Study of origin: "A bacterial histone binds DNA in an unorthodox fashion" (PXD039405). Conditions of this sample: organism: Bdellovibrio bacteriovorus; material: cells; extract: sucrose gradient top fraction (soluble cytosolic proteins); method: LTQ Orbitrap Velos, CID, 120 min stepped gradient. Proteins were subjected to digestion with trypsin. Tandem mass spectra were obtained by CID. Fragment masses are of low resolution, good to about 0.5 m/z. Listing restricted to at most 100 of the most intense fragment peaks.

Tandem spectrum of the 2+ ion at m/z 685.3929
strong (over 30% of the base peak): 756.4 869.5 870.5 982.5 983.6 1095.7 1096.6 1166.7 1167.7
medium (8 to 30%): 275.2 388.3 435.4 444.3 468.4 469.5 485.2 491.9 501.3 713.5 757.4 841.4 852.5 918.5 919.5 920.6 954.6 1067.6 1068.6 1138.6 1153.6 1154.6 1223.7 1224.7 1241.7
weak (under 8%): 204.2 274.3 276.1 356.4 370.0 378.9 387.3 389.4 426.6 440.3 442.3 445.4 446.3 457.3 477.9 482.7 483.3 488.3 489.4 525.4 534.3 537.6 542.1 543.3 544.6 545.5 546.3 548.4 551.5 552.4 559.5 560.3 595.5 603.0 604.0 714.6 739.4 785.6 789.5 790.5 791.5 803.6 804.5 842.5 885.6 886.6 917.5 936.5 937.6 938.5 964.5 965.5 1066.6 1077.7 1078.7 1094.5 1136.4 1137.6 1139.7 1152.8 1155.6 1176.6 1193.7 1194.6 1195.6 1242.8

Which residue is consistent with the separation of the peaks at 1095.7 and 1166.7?
The peaks are 71.0 apart, matching alanine (A) with residue mass 71.0.

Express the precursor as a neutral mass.
1368.771 Da, which is the difference m/z − 1.00728 multiplied by 2.

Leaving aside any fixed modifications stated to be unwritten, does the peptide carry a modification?
Nope.

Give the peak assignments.
204.2 (y2), 275.2 (y3), 388.3 (y4), 501.3 (y5), 713.5 (y7), 885.6 (y9), 485.2 (b4), 756.4 (b7), 869.5 (b8), 435.4 (b8(2+)), 982.5 (b9), 491.9 (b9(2+)), 1095.7 (b10), 1166.7 (b11), 1223.7 (b12), 483.3 (y5-H2O), 739.4 (b7-NH3), 852.5 (b8-NH3), 964.5 (b9-H2O), 965.5 (b9-NH3), 457.3 (a4), 841.4 (a8), 954.6 (a9), 389.4 (y4 M+1), 714.6 (y7 M+1), 757.4 (b7 M+1), 870.5 (b8 M+1), 886.6 (y9 M+1), 983.6 (b9 M+1), 1096.6 (b10 M+1), 1167.7 (b11 M+1), 1224.7 (b12 M+1)

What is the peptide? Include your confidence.
RAQEGDVILIAGK 99%

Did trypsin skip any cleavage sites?
Missed sites: 1, after R1.

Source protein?
UDP-N-acetylmuramoyl-L-alanyl-D-glutamate--2,6-diaminopimelate ligase (murE, Q6MIF4, Bdellovibrio bacteriovorus), residues 456 to 468.

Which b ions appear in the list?
b4, b7, b8, b9, b10, b11 and b12.

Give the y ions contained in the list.
y2, y3, y4, y5, y7 and y9.